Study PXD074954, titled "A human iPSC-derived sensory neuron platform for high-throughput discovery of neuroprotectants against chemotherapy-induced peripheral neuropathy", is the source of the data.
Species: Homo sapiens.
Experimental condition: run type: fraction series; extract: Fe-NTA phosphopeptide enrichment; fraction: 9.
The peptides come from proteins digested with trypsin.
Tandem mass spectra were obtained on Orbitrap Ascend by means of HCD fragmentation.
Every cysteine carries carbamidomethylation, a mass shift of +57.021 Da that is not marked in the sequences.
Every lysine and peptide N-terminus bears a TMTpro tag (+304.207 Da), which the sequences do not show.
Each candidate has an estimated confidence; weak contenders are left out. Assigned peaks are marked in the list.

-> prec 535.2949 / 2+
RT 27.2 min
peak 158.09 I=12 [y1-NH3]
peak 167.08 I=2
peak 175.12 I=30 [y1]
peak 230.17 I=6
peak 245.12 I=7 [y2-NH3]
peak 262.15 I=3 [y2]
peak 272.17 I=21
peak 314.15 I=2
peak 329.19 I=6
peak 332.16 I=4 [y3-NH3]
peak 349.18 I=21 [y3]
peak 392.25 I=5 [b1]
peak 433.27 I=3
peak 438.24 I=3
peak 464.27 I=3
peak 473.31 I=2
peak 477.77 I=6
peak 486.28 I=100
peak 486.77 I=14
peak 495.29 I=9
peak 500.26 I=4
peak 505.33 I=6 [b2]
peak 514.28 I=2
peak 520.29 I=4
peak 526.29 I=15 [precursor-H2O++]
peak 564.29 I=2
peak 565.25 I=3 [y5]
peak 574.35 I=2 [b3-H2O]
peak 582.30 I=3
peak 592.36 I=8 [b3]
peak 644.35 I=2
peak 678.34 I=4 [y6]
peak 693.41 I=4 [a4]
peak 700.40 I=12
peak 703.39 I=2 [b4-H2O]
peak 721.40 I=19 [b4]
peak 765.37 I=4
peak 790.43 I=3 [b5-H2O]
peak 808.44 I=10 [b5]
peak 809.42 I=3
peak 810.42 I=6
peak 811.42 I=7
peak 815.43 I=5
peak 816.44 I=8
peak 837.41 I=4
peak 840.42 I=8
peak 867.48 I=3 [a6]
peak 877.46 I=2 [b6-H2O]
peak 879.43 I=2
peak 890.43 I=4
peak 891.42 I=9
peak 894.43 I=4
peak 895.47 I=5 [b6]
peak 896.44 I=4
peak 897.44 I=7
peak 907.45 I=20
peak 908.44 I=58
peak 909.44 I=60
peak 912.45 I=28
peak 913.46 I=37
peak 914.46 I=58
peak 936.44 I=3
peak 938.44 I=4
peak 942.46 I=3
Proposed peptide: SISESSR
Conf.: very high, 99%
Other candidates: -
Modified residues: only the fixed ones
Monoisotopic mass: 1068.5736 Da
Share of listed intensity explained: 23%
Bonds covered: 6 of 6
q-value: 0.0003
Neutral mass: 1068.575 Da